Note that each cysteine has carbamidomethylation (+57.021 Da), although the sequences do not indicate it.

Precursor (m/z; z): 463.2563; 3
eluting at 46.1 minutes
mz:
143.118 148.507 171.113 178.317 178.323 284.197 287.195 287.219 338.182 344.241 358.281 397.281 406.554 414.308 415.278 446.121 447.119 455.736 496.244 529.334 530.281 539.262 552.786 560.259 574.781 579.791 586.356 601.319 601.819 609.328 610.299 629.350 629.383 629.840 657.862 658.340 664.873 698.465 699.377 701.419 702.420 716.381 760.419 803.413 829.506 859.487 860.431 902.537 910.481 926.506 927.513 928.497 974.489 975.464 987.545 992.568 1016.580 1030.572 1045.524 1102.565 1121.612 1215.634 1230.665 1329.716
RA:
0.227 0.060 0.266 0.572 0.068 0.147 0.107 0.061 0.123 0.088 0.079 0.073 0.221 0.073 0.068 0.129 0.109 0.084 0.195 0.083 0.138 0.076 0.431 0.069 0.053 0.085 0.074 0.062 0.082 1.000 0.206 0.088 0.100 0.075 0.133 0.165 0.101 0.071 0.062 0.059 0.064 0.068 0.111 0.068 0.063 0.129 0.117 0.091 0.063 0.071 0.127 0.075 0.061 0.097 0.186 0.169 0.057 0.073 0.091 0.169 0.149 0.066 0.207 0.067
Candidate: GILLDGSSVAGDKR (near certain)
Modified residues: none | Molecular formula: C58H102N18O21 | Calculated monoisotopic mass: 1386.7467 Da | Order not fixed by the main ion series: A10-G11
Fragment matches: y12++ = 609.328 | y11++ = 552.786 | b2 = 171.113 | a2 = 143.118 | y12+++ = 406.554 | c13 = 1230.665 | y10++ = 496.244 | c11 = 987.545 | c12 = 1102.565 | b3 = 284.197 | z5 = 530.281 | z13++ = 657.862 | c9 = 859.487 | z9 = 860.431 | c8 = 760.419 | z2 = 287.195 | z10 = 975.464 | z6 = 629.350 | c5 = 529.334 | z12++ M+1 = 601.819 | c6 = 586.356 | c4 = 414.308 | b4 = 397.281 | z8 = 803.413 | z7 = 716.381 | z12++ = 601.319

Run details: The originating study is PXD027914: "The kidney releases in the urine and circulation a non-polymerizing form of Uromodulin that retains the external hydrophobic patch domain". Proteins were proteolysed with trypsin. Fragmented using EThcD.